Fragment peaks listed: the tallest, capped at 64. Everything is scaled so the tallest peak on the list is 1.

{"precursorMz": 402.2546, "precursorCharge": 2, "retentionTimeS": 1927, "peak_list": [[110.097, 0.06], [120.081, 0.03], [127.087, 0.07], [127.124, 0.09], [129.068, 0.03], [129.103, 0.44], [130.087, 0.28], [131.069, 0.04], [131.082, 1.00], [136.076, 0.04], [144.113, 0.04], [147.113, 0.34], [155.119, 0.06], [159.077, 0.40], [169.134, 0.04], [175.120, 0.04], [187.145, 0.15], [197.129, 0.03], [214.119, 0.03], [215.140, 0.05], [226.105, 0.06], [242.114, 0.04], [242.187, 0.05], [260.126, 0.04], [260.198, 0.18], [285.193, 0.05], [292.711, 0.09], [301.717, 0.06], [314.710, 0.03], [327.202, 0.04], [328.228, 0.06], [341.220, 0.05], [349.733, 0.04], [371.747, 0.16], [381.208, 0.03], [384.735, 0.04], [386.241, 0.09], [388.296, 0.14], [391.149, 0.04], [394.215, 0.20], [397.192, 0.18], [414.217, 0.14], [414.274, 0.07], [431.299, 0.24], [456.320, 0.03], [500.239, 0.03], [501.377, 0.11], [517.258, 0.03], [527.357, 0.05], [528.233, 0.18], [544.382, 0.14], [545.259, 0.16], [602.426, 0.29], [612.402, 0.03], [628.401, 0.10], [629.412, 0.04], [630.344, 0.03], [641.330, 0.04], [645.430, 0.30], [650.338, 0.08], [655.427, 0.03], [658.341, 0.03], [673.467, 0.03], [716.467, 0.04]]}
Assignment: SATIK[Carbamyl]LK
Estimated confidence: probable, 90%
Modified residues: carbamylation on K5
Elemental formula: C35H66N10O11
Explained intensity: 58%
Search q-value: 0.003
From protein: Titin (TTN, A0ABM5EUM0)
Position in protein: 21451-21457
Taxon: Pogona vitticeps
Residues the ladder does not order: none
Fragment annotation: y1-18 (129.103) | y1-17 (130.087) | a2 (131.082) | y1 (147.113) | b2 (159.077) | int. TI-28 (187.145) | int. TI-18 (197.129) | int. TI (215.140) | b3-18 (242.114) | y2-18 (242.187) | b3 (260.126) | y2 (260.198) | int. IK[Carbamyl] (285.193) | y5-17(2+) (314.710) | y6-18(2+) (349.733) | int. TIK[Carbamyl] (386.241) | y3-17 (414.274) | y3 (431.299) | y4-17 (527.357) | y4 (544.382) | y5-17 (628.401) | y5 (645.430) | y6 (716.467)

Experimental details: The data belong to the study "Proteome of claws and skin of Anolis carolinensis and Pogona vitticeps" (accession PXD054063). Species in the dataset: Anolis carolinensis and Pogona vitticeps. Sample conditions: material: back skin. Protease used: trypsin. Recorded with HCD fragmentation (instrument: Orbitrap Exploris 480).